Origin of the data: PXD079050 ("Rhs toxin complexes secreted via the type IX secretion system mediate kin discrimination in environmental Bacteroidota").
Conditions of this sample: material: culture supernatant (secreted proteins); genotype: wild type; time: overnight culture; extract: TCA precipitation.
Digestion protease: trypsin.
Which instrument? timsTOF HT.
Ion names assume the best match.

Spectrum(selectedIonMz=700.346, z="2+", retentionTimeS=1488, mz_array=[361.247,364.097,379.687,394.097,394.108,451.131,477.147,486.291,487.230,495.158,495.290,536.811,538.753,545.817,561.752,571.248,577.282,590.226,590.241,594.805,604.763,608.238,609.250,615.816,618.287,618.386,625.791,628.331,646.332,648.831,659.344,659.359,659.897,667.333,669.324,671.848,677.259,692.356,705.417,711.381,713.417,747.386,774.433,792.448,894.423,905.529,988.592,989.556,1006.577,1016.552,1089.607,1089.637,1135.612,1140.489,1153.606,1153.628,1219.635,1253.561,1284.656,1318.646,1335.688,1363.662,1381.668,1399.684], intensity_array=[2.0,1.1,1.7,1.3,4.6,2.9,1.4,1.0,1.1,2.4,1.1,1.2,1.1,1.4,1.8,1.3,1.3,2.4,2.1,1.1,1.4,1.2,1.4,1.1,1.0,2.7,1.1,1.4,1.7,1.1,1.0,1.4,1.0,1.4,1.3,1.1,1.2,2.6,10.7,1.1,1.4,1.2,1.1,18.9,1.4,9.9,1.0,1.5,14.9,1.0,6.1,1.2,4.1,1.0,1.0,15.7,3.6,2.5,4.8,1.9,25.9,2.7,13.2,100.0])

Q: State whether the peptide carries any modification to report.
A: Affirmative: oxidation on M3.

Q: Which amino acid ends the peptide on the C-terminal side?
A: Lysine (K)

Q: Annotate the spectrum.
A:
361.25 y3
618.39 y5
705.42 y6
792.45 y7
905.53 y8
1006.58 y9
1153.61 y10
1284.66 y11
394.11 b3
495.16 b4
608.24 b5
1140.49 b10
1253.56 b11
774.43 y7-H2O
989.56 y9-NH3
1089.61 y10-CH4SO
1135.61 y10-H2O
477.15 b4-H2O
590.23 b5-H2O
677.26 b6-H2O
561.75 b10-H2O++
618.29 b11-H2O++
1399.68 parent

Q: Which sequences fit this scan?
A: DMM(ox)TISSKETLK - highly likely, 95%

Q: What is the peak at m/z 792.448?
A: The annotation at m/z 792.448 is y7, which stands for the last 7 residues (SSKETLK), charge 1+.